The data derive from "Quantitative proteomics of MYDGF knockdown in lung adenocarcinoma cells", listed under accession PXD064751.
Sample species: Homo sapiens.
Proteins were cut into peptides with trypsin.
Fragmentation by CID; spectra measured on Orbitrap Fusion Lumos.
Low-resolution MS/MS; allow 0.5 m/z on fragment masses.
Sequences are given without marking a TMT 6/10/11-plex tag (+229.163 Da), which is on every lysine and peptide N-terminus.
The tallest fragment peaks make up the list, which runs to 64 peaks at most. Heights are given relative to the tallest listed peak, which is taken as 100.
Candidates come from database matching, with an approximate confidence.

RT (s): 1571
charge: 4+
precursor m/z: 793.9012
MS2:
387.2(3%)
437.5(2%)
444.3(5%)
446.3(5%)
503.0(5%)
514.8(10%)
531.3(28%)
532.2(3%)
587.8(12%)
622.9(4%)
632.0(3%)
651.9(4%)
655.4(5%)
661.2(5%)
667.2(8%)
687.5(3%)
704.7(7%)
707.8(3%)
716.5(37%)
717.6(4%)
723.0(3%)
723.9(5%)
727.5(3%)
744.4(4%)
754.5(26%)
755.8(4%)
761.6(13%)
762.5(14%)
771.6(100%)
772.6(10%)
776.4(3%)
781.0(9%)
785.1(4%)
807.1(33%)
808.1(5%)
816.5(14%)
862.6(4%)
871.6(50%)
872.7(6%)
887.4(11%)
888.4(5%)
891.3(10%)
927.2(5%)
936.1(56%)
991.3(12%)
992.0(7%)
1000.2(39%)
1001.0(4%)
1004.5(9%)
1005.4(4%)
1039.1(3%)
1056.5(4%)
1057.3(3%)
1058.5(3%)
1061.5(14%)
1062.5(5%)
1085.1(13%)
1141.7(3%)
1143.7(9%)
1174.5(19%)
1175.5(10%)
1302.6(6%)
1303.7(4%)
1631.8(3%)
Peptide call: QQEEM[Oxidation]LGLQEEAPAEKPEEEDLR
ID confidence: high, 99%
Modifications: oxidation on M5
Protein: Zinc finger protein ZPR1 (ZPR1, O75312)
Protein positions: 227-249
Measured neutral mass: 3171.576 Da
Marked peaks: y7 = 887.4, y7²⁺ = 444.3, y8²⁺ = 622.9, y9²⁺ = 687.5, y11²⁺ = 771.6, y11³⁺ = 514.8, y12²⁺ = 807.1, y13²⁺ = 871.6, y14²⁺ = 936.1, y15²⁺ = 1000.2, y15³⁺ = 667.2, y16²⁺ = 1056.5, y17²⁺ = 1085.1, y18²⁺ = 1141.7, y18³⁺ = 761.6, b4 = 744.4, b5 = 891.3, b6 = 1004.5, b7 = 1061.5, b7²⁺ = 531.3, b8 = 1174.5, b8²⁺ = 587.8, b9 = 1302.6, b10²⁺ = 716.5, b11²⁺ = 781.0, b12 = 1631.8, b12²⁺ = 816.5, b16²⁺ = 1143.7, y11-H2O²⁺ = 762.5, y7 M+1 = 888.4, b6 M+1 = 1005.4, b7 M+1 = 1062.5, b8 M+1 = 1175.5, b9 M+1 = 1303.7